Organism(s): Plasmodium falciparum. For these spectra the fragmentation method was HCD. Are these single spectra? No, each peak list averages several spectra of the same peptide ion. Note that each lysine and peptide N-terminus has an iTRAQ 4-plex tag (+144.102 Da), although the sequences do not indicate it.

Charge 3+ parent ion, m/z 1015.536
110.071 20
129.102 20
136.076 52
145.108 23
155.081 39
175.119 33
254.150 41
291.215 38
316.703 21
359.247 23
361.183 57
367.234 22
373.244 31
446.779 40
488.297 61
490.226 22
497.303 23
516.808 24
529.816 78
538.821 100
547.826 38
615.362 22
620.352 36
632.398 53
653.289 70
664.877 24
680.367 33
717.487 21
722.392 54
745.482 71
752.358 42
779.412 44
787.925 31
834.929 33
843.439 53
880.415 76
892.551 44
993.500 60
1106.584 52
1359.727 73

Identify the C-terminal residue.
Arginine, R.

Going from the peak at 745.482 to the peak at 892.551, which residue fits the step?
A difference of 147.069 is observed; it matches phenylalanine (F), residue mass 147.068.

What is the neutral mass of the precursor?
It comes to 3043.586 Da, via (m/z − 1.00728) × 3.

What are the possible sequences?
KSQIFTTYADNQPGVLIQVYEGER - almost certain

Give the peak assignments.
136.076 is imm. Y, 145.108 is tag ion, 155.081 is internal PG, 175.119 is y1, 254.150 is internal PGV, 316.703 is b3^2, 361.183 is y3, 367.234 is internal PGVL, 373.244 is b4^2, 446.779 is b5^2, 488.297 is b6-H2O^2, 490.226 is y4, 497.303 is b6^2, 538.821 is b7-H2O^2, 547.826 is b7^2, 620.352 is b8-H2O^2, 632.398 is b3, 653.289 is y5, 664.877 is b9^2, 680.367 is y12^2, 717.487 is a4, 722.392 is b10^2, 745.482 is b4, 752.358 is y6, 779.412 is b11^2, 834.929 is b12-NH3^2, 843.439 is b12^2, 880.415 is y7, 892.551 is b5, 993.500 is y8, 1106.584 is y9, 1359.727 is y12

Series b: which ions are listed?
b3, b4, b5, b6, b7, b9, b10, b11 and b12.